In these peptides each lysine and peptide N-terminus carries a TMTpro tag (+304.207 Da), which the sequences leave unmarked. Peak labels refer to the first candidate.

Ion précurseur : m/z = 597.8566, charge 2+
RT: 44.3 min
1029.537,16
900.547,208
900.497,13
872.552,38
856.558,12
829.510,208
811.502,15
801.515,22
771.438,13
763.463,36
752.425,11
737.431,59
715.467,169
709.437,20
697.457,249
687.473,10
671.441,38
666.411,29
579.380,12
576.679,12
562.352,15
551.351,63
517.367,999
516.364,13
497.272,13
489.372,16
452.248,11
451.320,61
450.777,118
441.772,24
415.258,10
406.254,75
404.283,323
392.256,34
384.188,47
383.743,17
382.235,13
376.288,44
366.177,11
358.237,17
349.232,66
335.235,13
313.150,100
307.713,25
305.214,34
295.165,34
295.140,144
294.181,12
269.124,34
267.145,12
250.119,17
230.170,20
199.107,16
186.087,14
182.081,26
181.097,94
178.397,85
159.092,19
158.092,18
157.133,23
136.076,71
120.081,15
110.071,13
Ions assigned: Imm-Y 136.076, int NA-CO 158.092, int PT-H2O 181.097, y1 182.081, int NA 186.087, int PT 199.107, int PTN-H2O 295.140, y2 295.165, intact tag 305.214, int PTN 313.150, a1 376.288, int PTNA 384.188, b1 404.283, a2 489.372, int PTNAI 497.272, b2 517.367, a4 687.473, b4-H2O 697.457, b4 715.467, a5 801.515, b5-H2O 811.502, b5 829.510, a6 872.552, b6 900.547
Proposed sequence: VLPTNAIY 99%
Modifications: only the fixed ones
Calculated monoisotopic mass: 1193.6981 Da
Precursor error: +0.5 ppm
Matched intensity: 72%
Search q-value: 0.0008
Protein: Small glutamine-rich tetratricopeptide repeat-containing protein 2 (SGT2, Q12118)
Taxon: Saccharomyces cerevisiae
Order not fixed by the main ion series: P3-T4

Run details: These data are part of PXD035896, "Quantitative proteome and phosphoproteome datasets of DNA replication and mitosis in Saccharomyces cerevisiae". organism=Saccharomyces cerevisiae. The study profiles proteome and phosphoproteome changes during S-phase progression and mitotic arrest in budding yeast. Triplicate cultures were synchronized in G1 with alpha factor and released into fresh medium (harvested at 30 and 40 min, early and late S-phase) or into nocodazole (harvested at 90 min, mitotic arrest). Samples were multiplexed with TMT isobaric tags. Recorded for this sample: strain: W303; material: cells; genotype: wild type; medium: YEPD (yeast extract, peptone, glucose); method: TMT isobaric labelling. The protease here was trypsin. Ions fragmented via HCD.